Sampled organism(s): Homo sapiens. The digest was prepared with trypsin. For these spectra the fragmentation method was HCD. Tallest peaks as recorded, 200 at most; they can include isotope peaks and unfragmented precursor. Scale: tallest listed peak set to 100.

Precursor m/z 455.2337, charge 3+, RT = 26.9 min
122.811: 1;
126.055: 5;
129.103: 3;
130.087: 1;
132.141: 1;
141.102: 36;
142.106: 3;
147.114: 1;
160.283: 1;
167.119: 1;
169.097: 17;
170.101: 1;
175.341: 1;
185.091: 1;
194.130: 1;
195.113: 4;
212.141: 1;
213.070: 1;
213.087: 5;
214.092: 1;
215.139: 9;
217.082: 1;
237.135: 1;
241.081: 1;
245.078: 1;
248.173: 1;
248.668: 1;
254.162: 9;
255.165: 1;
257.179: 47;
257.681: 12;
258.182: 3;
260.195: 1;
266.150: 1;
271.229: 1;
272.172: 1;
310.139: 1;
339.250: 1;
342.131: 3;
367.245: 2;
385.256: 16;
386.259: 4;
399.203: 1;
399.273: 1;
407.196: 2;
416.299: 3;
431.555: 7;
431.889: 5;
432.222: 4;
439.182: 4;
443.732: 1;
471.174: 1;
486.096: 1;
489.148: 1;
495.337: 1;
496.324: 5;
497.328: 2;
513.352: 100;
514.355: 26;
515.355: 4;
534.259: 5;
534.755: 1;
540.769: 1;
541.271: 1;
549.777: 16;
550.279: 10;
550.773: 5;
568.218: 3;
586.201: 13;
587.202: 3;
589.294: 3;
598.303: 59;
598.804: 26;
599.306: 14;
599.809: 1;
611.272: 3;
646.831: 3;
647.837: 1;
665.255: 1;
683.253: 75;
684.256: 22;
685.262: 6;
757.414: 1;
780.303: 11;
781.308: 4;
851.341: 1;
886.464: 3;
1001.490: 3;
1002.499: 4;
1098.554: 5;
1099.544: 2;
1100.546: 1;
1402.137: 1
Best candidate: APPPDEEDPRLK, 0.99
Modifications: none
Chemical formula: C59H94N16O21
Theoretical neutral mass: 1362.6779 Da
Precursor error: +1.0 ppm
Measured neutral mass: 1362.679 Da
Residues the ladder does not order: E7-D8
Ions assigned: 129.103 (y1-H2O+) | 130.087 (y1-NH3+) | 141.102 (a2+) | 142.106 (a2+ iso1) | 147.114 (y1+) | 167.119 (PP-CO internal) | 169.097 (b2+) | 170.101 (b2+ iso1) | 185.091 (PD-CO internal) | 195.113 (PP internal) | 213.087 (PD internal) | 214.092 (PD internal iso1) | 217.082 (DE-CO internal) | 245.078 (DE internal) | 248.668 (y4-NH3++) | 254.162 (PR internal) | 255.165 (PR internal iso1) | 257.179 (y4++) | 257.681 (y4++ iso1) | 258.182 (y4++ iso2) | 260.195 (y2+) | 266.150 (b3+) | 310.139 (PPD internal) | 342.131 (PDE internal) | 367.245 (PRL internal) | 399.203 (y10+++) | 399.273 (y3-NH3+) | 407.196 (PPPD internal) | 416.299 (y3+) | 431.555 (y11+++) | 431.889 (y11+++ iso1) | 432.222 (y11+++ iso2) | 439.182 (PPDE internal) | 443.732 (y7++) | 471.174 (PDEE internal) | 489.148 (DEED internal) | 496.324 (y4-NH3+) | 497.328 (y4-NH3+ iso1) | 513.352 (y4+) | 514.355 (y4+ iso1) | 515.355 (y4+ iso2) | 540.769 (y9-H2O++) | 541.271 (y9-H2O++ iso1) | 549.777 (y9++) | 550.279 (y9++ iso1) | 586.201 (PDEED internal) | 587.202 (PDEED internal iso1) | 589.294 (y10-H2O++) | 598.303 (y10++) | 598.804 (y10++ iso1) | 599.306 (y10++ iso2) | 599.809 (y10++ iso3) | 646.831 (y11++) | 683.253 (PPDEED internal) | 684.256 (PPDEED internal iso1) | 685.262 (PPDEED internal iso2) | 757.414 (y6+) | 851.341 (b8+) | 886.464 (y7+) | 1001.490 (y8+) | 1002.499 (y8+ iso1) | 1098.554 (y9+)